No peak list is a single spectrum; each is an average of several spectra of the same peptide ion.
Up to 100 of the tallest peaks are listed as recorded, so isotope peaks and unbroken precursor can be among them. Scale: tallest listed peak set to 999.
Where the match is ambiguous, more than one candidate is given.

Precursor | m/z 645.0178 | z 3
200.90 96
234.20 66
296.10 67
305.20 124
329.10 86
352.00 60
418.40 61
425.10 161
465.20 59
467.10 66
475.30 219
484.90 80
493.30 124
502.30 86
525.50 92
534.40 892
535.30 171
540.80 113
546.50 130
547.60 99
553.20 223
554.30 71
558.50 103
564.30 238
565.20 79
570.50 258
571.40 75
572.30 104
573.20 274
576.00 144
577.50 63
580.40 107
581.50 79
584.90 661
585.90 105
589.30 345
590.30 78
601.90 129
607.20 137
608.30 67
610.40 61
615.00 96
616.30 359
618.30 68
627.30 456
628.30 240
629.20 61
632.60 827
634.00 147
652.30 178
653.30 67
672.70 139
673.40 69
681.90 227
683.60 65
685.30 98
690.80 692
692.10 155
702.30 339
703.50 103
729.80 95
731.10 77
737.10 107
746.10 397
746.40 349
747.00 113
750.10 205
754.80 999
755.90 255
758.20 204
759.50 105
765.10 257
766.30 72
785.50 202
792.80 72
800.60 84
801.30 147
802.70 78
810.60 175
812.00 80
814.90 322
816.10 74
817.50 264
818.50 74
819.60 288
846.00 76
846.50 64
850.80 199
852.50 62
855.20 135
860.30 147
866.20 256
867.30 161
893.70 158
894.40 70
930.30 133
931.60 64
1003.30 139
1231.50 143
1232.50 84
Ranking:
#1 Q(pyro)LAEQVLTHLDLNGIASK (99%)
Modified residues: cyclisation to pyroglutamate on Q1
Formula: C85H141N23O28
Theoretical neutral mass: 1932.0316 Da
Matched intensity: 50%
Protein match: Arginine--tRNA ligase (argS, P11875)
Position in protein: 57-74
Taxon: Escherichia coli
Order taken from the database: Q1-L2, S17-K18
Peaks accounted for: 234.20 is y(2), 296.10 is b(3), 305.20 is y(3), 418.40 is y(4), 425.10 is b(4), 475.30 is y(5), 502.30 is b(9) 2+, 534.40 is y(10) 2+, 553.20 is b(5), 554.30 is b(5) M+1, 570.50 is y(16) 3+, 572.30 is y(6)-NH3, 584.90 is y(11) 2+, 589.30 is y(6), 590.30 is y(6) M+1, 616.30 is b(11) 2+, 652.30 is b(6), 653.30 is b(6) M+1, 672.70 is b(12) 2+, 685.30 is y(7)-NH3, 690.80 is y(13) 2+, 702.30 is y(7), 729.80 is b(13) 2+, 746.10 is y(14)-H2O 2+, 754.80 is y(14) 2+, 758.20 is b(14) 2+, 814.90 is b(15) 2+, 817.50 is y(8), 818.50 is y(8) M+1, 819.60 is y(15) 2+, 846.00 is y(16)-H2O 2+, 850.80 is b(16) 2+, 855.20 is y(16) 2+, 930.30 is y(9), 1003.30 is b(9), 1231.50 is b(11), 1232.50 is b(11) M+1

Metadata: Sample from Escherichia coli. Precursor fragmentation: CID. Fragments were measured at unit resolution, so match them within 0.5 m/z.